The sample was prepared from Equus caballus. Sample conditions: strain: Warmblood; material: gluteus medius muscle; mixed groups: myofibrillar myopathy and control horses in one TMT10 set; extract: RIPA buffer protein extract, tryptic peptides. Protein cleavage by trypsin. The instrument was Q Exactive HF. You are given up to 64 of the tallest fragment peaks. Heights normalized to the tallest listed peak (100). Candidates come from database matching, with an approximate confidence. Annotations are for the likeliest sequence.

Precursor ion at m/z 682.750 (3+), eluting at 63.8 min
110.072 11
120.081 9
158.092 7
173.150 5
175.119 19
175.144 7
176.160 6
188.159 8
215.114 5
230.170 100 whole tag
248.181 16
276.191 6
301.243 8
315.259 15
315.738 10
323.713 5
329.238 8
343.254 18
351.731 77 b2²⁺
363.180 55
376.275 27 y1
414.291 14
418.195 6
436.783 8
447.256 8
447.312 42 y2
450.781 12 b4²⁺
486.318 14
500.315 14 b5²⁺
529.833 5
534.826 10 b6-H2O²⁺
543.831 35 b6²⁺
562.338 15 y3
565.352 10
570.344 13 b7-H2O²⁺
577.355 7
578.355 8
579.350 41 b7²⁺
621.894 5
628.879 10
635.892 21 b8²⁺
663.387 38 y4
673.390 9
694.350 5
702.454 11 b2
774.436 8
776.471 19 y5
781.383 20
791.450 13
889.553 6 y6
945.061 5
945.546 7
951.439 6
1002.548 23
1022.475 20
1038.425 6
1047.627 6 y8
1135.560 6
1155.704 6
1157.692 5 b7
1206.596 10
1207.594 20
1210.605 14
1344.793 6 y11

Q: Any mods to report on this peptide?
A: Yes. To be listed: a TMT 6/10/11-plex tag on the N-terminus, a TMT 6/10/11-plex tag on K1 and a TMT 6/10/11-plex tag on K13.

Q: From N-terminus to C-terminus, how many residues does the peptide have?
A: Number of residues: 13.

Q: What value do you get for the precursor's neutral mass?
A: Computed: 2045.228 Da. Method: (m/z − 1.00728) × 3.

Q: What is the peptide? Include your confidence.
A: (+229.16)-K(+229.16)DPTVSALITDAK(+229.16), confident, 99%